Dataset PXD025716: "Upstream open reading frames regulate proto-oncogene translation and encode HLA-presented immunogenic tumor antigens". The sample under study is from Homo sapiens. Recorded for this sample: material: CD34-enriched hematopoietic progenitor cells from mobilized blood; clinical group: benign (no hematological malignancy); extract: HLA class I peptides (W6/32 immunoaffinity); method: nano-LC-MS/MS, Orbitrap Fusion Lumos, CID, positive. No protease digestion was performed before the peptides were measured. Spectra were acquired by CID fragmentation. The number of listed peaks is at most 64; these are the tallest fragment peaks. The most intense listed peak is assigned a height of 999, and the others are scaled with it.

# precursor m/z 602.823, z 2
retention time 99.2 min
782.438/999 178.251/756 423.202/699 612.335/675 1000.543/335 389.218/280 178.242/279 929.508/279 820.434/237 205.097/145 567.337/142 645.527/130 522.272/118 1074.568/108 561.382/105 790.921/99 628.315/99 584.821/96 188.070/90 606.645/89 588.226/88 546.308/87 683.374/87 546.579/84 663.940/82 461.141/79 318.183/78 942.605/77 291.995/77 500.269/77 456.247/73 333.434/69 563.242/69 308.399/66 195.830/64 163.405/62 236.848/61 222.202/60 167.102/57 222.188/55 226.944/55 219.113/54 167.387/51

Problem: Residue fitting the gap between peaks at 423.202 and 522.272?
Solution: Difference 99.070, in line with valine (V) (residue mass 99.068).

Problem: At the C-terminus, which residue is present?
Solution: It is tryptophan (W).

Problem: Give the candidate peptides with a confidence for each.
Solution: ALAEAGVAVFAW, 0.99

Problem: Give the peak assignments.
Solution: 205.097 -> y(1), 219.113 -> internal-FA, 318.183 -> internal-AVF, 389.218 -> internal-AVFA, 423.202 -> y(3), 456.247 -> b(5), 522.272 -> y(4), 612.335 -> b(7), 683.374 -> b(8), 782.438 -> b(9), 820.434 -> y(8), 929.508 -> b(10), 1000.543 -> b(11)

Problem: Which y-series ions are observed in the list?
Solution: y1, y3, y4 and y8.